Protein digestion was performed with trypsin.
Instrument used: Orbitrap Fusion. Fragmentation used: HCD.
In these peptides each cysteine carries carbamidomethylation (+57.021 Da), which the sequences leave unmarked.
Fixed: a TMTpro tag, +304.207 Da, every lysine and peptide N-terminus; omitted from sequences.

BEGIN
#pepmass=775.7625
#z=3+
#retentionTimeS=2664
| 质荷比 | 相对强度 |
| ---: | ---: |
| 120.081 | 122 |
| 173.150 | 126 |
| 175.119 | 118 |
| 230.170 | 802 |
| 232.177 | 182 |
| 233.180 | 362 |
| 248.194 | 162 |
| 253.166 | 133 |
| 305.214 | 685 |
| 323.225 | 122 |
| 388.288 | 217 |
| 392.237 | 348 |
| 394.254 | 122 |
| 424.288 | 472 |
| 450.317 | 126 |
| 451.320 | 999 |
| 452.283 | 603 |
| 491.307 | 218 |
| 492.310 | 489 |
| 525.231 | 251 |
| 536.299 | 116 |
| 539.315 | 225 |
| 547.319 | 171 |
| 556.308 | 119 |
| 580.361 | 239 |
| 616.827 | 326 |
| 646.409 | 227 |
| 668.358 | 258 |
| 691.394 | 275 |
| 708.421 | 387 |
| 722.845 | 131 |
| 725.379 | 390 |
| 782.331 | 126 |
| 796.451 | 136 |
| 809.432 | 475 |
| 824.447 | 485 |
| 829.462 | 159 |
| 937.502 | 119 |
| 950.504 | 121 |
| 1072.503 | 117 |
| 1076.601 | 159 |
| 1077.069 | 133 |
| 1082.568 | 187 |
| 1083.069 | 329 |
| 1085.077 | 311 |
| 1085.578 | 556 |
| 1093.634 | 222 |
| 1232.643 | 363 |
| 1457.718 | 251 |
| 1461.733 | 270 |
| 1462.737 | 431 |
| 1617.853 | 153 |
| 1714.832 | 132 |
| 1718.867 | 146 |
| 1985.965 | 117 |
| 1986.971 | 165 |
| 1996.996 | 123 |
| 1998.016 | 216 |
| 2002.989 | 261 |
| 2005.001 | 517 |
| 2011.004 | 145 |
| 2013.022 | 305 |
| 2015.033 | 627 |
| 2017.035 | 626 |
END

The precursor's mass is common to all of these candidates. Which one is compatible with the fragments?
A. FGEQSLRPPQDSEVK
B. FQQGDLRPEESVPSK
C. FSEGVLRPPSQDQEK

Option C: FSEGVLRPPSQDQEK. Per candidate, the matched b and y ions number 3 for A, 5 for B and 16 for C.

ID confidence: firm, 99%
Labelled peaks: 120.081: Imm-F, 305.214: tag ion, 424.288: a1+, 451.320: y1+, 452.283: b1+, 525.231: internal-PPSQD, 539.315: b2+, 547.319: b7++, 580.361: y2+, 616.827: y8++, 668.358: b3+, 691.394: y3-NH3+, 708.421: y3+, 725.379: b4+, 796.451: a5+, 809.432: b12++, 824.447: b5+, 829.462: y12++, 937.502: y14++, 1076.601: b7-NH3+, 1093.634: b7+, 1232.643: y8+, 1617.853: b12+